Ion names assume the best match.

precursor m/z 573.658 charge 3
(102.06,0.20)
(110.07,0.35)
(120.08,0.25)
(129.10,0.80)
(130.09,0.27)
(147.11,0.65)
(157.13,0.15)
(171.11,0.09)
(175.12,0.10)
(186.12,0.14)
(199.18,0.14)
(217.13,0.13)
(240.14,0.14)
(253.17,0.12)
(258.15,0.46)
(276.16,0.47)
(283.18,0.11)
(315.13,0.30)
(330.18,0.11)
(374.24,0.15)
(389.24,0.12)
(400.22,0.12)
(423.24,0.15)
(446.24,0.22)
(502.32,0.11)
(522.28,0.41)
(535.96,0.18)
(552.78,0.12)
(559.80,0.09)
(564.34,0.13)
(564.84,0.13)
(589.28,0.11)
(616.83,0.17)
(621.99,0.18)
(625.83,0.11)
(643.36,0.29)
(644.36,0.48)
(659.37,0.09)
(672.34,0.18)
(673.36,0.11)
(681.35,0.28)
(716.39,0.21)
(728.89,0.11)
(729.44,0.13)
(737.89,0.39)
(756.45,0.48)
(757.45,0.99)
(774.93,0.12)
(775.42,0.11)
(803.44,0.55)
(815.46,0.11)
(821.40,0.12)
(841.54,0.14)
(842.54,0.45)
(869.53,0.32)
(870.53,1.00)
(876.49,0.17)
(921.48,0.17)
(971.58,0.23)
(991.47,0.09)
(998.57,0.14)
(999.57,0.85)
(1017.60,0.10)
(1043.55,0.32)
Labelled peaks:
y4 502.32
y13 2+ 774.93
y14 2+ +G 803.44
y14 3+ 535.96
b2 +IG 171.11
b10 2+ 552.78
b12 2+ +LK 673.36
b13 2+ +E 737.89
b13-H2O 2+ 728.89
immonium E 102.06
immonium H 110.07
Match: IGGELHRPEDLKELI
How sure: 90%
Lower-ranked matches: n/a
PTMs: none
Elemental formula: C76H127N21O24
Backbone bonds with an ion: 6 of 14
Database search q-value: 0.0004
From protein: 2-oxoglutarate synthase subunit KorA (korA, Q6M1B3)
Organism: Methanococcus maripaludis
Neutral mass: 1717.952 Da
Residues whose order the peaks leave open: G3-D10
Probable second peptide in the scan: IRFPELIEK/2 at m/z 572.84, with y1 147.11, y2 276.16, y3 389.24, b5 643.36, b6 756.45, b7 869.53, b8 998.57

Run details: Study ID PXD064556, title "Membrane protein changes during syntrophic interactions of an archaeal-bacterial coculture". The study's record names Nitratidesulfovibrio vulgaris str. Hildenborough and Methanococcus maripaludis S2. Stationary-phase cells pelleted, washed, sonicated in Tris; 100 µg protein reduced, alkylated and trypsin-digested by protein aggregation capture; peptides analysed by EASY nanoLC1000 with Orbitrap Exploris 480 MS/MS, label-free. Sample details: material: whole cells; medium: CCMA medium, anaerobic, 37 °C; time: stationary phase. The peptides result from digestion with trypsin. Mass spectrometer Orbitrap Exploris 480, fragmentation HCD.